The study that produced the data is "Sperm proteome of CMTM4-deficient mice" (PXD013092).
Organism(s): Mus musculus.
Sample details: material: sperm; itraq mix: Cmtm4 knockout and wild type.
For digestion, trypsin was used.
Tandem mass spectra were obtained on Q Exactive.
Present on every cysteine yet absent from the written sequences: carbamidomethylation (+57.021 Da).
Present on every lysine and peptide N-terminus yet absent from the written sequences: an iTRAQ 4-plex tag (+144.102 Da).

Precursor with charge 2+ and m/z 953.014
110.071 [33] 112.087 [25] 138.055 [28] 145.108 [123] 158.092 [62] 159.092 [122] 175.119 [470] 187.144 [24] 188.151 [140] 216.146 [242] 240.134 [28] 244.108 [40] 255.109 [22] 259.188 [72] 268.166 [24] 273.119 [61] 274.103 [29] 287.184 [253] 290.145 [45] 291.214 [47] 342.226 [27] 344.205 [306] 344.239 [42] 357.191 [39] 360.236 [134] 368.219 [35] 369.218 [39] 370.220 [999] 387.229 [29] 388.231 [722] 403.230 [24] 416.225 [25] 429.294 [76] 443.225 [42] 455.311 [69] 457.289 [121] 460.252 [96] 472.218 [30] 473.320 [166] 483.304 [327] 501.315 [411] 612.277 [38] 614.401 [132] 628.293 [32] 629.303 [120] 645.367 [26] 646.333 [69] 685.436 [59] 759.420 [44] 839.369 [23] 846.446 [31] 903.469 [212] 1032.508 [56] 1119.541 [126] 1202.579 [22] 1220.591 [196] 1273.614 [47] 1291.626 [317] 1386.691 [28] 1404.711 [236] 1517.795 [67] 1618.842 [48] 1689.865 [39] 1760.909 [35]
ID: AATIIATSEGSLWGLDR
Confidence in the match: very strong
Modified residues: only the fixed ones
Calculated monoisotopic mass: 1904.0125 Da
Backbone bonds with an ion: 16 of 16
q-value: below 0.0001
Fragment ions:
mz,ion
112.087,imm. R-NH3
145.108,whole tag
158.092,y1-NH3
159.092,imm. W
175.119,y1
188.151,a1
216.146,b1
244.108,internal WG
259.188,a2
273.119,y2-NH3
274.103,internal SEG
287.184,b2
290.145,y2
357.191,internal LWG
360.236,a3
370.220,b3-H2O
388.231,b3
403.230,y3
443.225,y4-NH3
460.252,y4
472.218,internal WGLD
473.320,a4
483.304,b4-H2O
501.315,b4
614.401,b5
629.303,y5-NH3
646.333,y5
685.436,b6
759.420,y6
846.446,y7
903.469,y8
1032.508,y9
1119.541,y10
1202.579,y11-H2O
1220.591,y11
1273.614,y12-H2O
1291.626,y12
1386.691,y13-H2O
1404.711,y13
1517.795,y14
1618.842,y15
1689.865,y16